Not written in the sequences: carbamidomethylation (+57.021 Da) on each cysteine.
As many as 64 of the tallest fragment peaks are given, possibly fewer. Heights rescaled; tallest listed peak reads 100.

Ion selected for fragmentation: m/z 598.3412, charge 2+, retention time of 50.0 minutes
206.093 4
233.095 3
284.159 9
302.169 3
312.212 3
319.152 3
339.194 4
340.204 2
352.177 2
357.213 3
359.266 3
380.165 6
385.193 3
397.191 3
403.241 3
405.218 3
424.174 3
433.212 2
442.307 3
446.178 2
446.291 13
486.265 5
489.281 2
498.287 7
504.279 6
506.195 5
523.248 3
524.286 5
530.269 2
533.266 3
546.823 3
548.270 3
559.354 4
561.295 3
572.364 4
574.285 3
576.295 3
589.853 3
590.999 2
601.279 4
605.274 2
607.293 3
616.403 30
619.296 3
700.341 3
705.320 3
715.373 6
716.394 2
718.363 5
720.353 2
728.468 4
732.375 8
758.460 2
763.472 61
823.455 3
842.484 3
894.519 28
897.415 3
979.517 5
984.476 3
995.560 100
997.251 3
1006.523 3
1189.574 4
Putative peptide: SITMFGLSVIK
Estimated probability: 0.99
Alternative assignments: none
PTMs: none; Molecular formula: C55H94N12O15S; Theoretical neutral mass: 1194.6682 Da; Share of listed intensity explained: 62%; Bond coverage: 5 of 10; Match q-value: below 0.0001; Precursor neutral mass: 1194.668 Da; Stretches of unproven order: S1-I2, G6-S8, V9-K11
Fragment matches:
206.093 4 unknown
233.095 3 internal-TM
284.159 9 b3-H2O
302.169 3 b3
312.212 3 unknown
319.152 3 unknown
339.194 4 unknown
340.204 2 unknown
352.177 2 unknown
357.213 3 internal-GLSV
359.266 3 y3
380.165 6 internal-TMF
385.193 3 unknown
397.191 3 unknown
403.241 3 unknown
405.218 3 a4
424.174 3 unknown
433.212 2 b4
442.307 3 unknown
446.178 2 unknown
446.291 13 unknown
486.265 5 unknown
489.281 2 y9-H2O^2
498.287 7 y9^2
504.279 6 unknown
506.195 5 unknown
523.248 3 unknown
524.286 5 unknown
530.269 2 unknown
533.266 3 unknown
546.823 3 unknown
548.270 3 unknown
559.354 4 unknown
561.295 3 unknown
572.364 4 unknown
574.285 3 unknown
576.295 3 unknown
589.853 3 unknown
590.999 2 unknown
601.279 4 unknown
605.274 2 unknown
607.293 3 unknown
616.403 30 y6
619.296 3 b6-H2O
700.341 3 unknown
705.320 3 unknown
715.373 6 unknown
716.394 2 unknown
718.363 5 unknown
720.353 2 unknown
728.468 4 unknown
732.375 8 b7-H2O
758.460 2 unknown
763.472 61 y7
823.455 3 unknown
842.484 3 unknown
894.519 28 y8
897.415 3 unknown
979.517 5 unknown
984.476 3 unknown
995.560 100 y9
997.251 3 unknown
1006.523 3 unknown
1189.574 4 unknown

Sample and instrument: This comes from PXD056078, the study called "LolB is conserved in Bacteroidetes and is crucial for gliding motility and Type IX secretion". The origin of the sample is Flavobacterium johnsoniae. Proteins were proteolysed with trypsin. Instrument | timsTOF Pro.